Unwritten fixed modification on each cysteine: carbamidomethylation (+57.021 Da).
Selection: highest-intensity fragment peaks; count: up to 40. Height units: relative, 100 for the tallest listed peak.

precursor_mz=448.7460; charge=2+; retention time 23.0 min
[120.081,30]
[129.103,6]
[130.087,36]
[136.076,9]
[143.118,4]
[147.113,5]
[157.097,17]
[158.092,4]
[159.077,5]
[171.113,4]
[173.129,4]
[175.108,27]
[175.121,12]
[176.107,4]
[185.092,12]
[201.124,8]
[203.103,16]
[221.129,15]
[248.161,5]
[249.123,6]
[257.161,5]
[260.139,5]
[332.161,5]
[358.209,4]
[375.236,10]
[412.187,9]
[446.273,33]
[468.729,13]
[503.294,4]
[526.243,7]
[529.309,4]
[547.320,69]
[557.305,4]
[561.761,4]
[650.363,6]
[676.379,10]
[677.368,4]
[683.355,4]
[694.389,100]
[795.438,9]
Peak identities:
175.12: y1
375.24: y3
446.27: y4
547.32: y5
694.39: y6
795.44: y7
203.10: b2
158.09: y1-NH3
257.16: y2-NH3
358.21: y3-NH3
529.31: y5-H2O
676.38: y6-H2O
677.37: y6-NH3
185.09: b2-H2O
332.16: b3-H2O
175.11: a2
173.13: internal TV-CO
201.12: internal TV
221.13: internal TF-CO
249.12: internal TF
120.08: imm(F)
Proposed peptides:
1. TTFTATVR (confident)
Error: +1.2 ppm
Explained intensity: 72%
Bonds covered: 6 of 7
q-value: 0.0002
Precursor neutral mass: 895.477 Da

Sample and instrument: Organism(s): Moorella thermoacetica ATCC 39073. Experimental condition: strain: ATCC 39073. The protease used was trypsin. Fragmentation: HCD; instrument: Orbitrap Fusion Lumos.